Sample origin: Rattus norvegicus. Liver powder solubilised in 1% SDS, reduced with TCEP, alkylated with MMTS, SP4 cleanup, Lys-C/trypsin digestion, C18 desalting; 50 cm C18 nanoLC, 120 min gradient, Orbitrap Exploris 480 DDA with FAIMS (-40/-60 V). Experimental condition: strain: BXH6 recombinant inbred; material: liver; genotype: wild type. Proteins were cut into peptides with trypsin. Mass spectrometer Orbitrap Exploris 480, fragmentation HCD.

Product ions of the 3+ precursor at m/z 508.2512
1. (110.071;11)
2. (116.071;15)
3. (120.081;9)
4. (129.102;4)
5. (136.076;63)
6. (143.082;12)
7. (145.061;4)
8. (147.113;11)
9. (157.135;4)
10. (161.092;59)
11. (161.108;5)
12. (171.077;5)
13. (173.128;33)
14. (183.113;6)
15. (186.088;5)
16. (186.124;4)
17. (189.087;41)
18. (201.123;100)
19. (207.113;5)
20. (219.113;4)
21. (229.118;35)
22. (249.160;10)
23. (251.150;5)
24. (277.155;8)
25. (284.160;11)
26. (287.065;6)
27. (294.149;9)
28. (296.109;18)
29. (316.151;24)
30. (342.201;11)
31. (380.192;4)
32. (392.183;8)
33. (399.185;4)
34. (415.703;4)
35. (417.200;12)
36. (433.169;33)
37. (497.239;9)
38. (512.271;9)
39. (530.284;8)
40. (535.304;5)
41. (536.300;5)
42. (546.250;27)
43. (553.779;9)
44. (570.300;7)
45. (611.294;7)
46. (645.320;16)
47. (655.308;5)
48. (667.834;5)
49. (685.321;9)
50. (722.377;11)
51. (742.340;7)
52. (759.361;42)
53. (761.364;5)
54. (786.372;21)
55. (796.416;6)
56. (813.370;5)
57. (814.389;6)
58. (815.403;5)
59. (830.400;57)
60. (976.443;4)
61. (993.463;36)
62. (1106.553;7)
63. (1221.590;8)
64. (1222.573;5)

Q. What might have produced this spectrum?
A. {"TSLDLYANVIHC(+45.99)K": "99%"}

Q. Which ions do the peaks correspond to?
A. y1 = 147.113; y2 = 296.109; y3 = 433.169; y4 = 546.250; y5 = 645.320; y6 = 759.361; y6^2+ = 380.192; y7 = 830.400; y7^2+ = 415.703; y8 = 993.463; y8^2+ = 497.239; y9 = 1106.553; y9^2+ = 553.779; y10 = 1221.590; y10^2+ = 611.294; y11^2+ = 667.834; b2 = 189.087; b4 = 417.200; b5 = 530.284; y1-H2O = 129.102; y6-NH3 = 742.340; y7-NH3 = 813.370; y8-NH3 = 976.443; b2-H2O = 171.077; b3-H2O = 284.160; b4-H2O = 399.185; b5-H2O = 512.271; a2 = 161.092; int SL-CO = 173.128; int SL-H2O = 183.113; int AN = 186.088; int SL = 201.123; int LD = 229.118; int LY-CO = 249.160; int IH = 251.150; int LY = 277.155; int HC(+45.99) = 287.065; int SLD = 316.151; int LDL = 342.201; int DLY = 392.183; imm. H = 110.071; imm. Y = 136.076

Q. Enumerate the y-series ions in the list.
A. y1, y2, y3, y4, y5, y6, y7, y8, y9, y10 and y11.

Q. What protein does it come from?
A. Isocitrate dehydrogenase [NAD] subunit gamma 1, mitochondrial (Idh3g, P41565), residues 137 to 149.